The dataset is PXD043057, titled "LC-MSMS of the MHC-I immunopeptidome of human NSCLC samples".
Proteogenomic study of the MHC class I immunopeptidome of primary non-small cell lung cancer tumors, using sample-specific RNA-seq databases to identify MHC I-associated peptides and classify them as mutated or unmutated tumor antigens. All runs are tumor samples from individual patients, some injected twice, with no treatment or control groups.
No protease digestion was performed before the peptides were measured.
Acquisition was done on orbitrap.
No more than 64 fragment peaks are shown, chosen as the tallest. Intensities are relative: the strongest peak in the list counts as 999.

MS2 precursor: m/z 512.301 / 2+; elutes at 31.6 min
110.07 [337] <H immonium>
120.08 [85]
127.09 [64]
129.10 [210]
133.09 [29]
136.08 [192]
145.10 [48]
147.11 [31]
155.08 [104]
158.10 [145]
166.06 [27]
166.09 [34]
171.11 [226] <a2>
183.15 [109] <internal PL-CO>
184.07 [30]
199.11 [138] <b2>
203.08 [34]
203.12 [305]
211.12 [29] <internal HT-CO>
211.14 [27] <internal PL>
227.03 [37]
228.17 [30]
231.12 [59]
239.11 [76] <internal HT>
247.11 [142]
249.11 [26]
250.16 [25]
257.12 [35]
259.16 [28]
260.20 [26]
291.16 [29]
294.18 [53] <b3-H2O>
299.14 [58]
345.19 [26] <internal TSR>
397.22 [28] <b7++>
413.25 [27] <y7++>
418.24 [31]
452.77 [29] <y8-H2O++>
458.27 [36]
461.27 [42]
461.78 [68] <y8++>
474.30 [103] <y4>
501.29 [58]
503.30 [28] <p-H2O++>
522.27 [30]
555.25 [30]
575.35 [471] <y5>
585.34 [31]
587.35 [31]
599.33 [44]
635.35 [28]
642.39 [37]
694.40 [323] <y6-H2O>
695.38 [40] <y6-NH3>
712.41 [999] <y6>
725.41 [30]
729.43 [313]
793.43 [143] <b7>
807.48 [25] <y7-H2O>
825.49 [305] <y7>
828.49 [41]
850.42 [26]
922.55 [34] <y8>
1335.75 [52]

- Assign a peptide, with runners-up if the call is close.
  * TPLHTSRVL, probability 99%